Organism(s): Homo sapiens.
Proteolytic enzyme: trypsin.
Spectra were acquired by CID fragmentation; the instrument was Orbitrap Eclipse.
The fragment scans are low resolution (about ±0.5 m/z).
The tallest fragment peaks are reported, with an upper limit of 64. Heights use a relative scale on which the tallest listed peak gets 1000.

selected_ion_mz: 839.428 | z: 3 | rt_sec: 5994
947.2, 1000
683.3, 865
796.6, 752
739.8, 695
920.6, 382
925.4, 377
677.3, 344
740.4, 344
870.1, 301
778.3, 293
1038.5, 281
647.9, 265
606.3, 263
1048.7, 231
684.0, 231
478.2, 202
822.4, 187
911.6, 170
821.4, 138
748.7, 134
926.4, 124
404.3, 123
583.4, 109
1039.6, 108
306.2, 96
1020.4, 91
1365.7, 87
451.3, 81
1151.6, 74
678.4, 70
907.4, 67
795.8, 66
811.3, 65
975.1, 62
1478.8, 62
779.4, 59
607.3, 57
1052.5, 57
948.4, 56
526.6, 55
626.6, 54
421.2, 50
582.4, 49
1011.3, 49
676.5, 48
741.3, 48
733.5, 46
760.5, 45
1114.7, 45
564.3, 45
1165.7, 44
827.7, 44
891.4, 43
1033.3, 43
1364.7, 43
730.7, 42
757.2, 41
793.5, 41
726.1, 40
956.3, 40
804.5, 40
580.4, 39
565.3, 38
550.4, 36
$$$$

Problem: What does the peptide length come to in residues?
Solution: Peptide length = 20 residues.

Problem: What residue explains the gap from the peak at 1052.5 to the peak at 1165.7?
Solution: Spacing 113.2 -> leucine or isoleucine (L/I), residue mass 113.1.

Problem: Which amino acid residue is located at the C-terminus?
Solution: Arginine, written R.

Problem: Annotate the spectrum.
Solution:
| m/z | ion |
|---|---|
| 947.2 | b15-H2O²⁺ |
| 683.3 | b10²⁺ |
| 796.6 | b12²⁺ |
| 739.8 | b11²⁺ |
| 920.6 | b14²⁺ |
| 925.4 | y8 |
| 677.3 | y6 |
| 870.1 | b13²⁺ |
| 778.3 | y7 |
| 1038.5 | y9 |
| 647.9 | b9²⁺ |
| 606.3 | y5 |
| 1048.7 | b17²⁺ |
| 478.2 | y4 |
| 911.6 | b14-H2O²⁺ |
| 926.4 | y8 iso1 |
| 404.3 | b1 |
| 583.4 | b8²⁺ |
| 1039.6 | y9 iso1 |
| 306.2 | y2 |
| 1020.4 | b16²⁺ |
| 1365.7 | b10 |
| 1151.6 | y10 |
| 678.4 | y6 iso1 |
| 907.4 | y8-H2O |
| 1478.8 | b11 |
| 779.4 | y7 iso1 |
| 607.3 | y5 iso1 |
| 1052.5 | b7 |
| 421.2 | y3 |
| 676.5 | y12²⁺ |
| 1165.7 | b8 |

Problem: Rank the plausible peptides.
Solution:
1. (tmtpro)-VPYTDDGLEAIIFTAQGDMR, high, 99%

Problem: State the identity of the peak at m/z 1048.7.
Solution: m/z 1048.7 is identified as b17²⁺, representing the first 17 residues (VPYTDDGLEAIIFTAQG), charge 2+.

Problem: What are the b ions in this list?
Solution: b1, b7, b8, b9, b10, b11, b12, b13, b14, b16 and b17.